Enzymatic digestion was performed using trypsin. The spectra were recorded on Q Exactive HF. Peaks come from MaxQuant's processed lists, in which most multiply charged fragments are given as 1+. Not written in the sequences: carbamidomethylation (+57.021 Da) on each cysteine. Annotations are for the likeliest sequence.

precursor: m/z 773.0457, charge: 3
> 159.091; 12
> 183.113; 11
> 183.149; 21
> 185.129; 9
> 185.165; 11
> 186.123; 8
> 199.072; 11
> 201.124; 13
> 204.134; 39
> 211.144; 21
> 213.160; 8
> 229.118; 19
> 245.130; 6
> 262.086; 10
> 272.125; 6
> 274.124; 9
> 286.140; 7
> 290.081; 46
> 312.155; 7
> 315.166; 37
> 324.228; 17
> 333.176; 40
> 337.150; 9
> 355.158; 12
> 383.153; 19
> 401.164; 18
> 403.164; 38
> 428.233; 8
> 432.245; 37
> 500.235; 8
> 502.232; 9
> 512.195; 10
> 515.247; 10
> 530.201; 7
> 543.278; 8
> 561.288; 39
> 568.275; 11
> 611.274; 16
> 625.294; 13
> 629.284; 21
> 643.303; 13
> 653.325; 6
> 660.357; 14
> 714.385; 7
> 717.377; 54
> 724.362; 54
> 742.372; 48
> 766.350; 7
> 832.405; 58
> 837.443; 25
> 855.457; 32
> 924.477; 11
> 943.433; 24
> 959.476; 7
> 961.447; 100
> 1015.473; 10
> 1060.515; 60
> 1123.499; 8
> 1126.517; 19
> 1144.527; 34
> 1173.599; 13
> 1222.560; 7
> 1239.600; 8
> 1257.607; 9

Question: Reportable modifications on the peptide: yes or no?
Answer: The answer is no.

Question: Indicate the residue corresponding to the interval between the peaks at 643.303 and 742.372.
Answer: Spacing 99.069 -> valine (V), residue mass 99.068.

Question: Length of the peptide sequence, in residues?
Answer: Residues: 23.

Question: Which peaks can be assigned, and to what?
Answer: 204.13 = y2; 333.18 = y3; 432.25 = y4; 561.29 = y5; 660.36 = y6; 717.38 = y7; 832.41 = y8; 961.45 = y9; 1060.52 = y10; 1173.60 = y11; 185.13 = b2; 515.25 = b6; 643.30 = b8; 742.37 = b9; 855.46 = b10; 1144.53 = b12; 1257.61 = b13; 186.12 = y2-H2O; 315.17 = y3-H2O; 543.28 = y5-H2O; 943.43 = y9-H2O; 568.28 = b7-H2O; 625.29 = b8-H2O; 724.36 = b9-H2O; 837.44 = b10-H2O; 1126.52 = b12-H2O; 1239.60 = b13-H2O; 185.17 = int. VI-CO; 201.12 = int. VE-CO; 213.16 = int. VI; 229.12 = int. VE; 262.09 = int. CE-CO; 272.13 = int. DGV; 274.12 = int. IC; 286.14 = int. GVE; 290.08 = int. CE; 401.16 = int. VEDG; 403.16 = int. ICE; 502.23 = int. VICE

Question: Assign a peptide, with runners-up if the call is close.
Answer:
1. LAGTGDAGVICELVEDGVEVEGK (0.99)

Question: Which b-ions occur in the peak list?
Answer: b2, b6, b8, b9, b10, b12 and b13.